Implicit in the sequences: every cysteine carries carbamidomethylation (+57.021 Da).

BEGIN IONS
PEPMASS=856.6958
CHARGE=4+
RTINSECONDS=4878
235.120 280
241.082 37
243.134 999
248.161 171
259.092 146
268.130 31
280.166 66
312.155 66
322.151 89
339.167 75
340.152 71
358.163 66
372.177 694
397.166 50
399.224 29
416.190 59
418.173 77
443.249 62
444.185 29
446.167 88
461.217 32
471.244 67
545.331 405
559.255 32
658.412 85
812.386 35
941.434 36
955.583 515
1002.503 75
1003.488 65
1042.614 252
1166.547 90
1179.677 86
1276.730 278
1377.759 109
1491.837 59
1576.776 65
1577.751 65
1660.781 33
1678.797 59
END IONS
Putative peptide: IEEVGAANFFGITHDNAFITPHSPSILPSITK 90%
Chemical formula: C157H239N39O47
Precursor mass error: +0.9 ppm
Matched intensity: 79%
Backbone bonds with an ion: 11 of 31
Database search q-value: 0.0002
Precursor neutral mass: 3422.754 Da
Stretches of unproven order: I1-E2, G5-I19, P24-I26, P28-I30, T31-K32
Fragment annotation: 235.120 (internal PH) | 241.082 (internal EE-H2O) | 243.134 (b2+) | 248.161 (y2+) | 259.092 (internal EE) | 322.151 (internal PHS) | 340.152 (internal EEV-H2O) | 358.163 (internal EEV) | 372.177 (b3+) | 399.224 (internal PSIT) | 443.249 (a4+) | 471.244 (b4+) | 545.331 (y5+) | 658.412 (y6+) | 955.583 (y9+) | 1042.614 (y10+) | 1179.677 (y11+) | 1276.730 (y12+) | 1377.759 (y13+)

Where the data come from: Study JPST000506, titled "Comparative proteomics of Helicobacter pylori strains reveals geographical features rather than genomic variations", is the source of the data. Sample details: organism: Helicobacter pylori. Proteolysis: trypsin.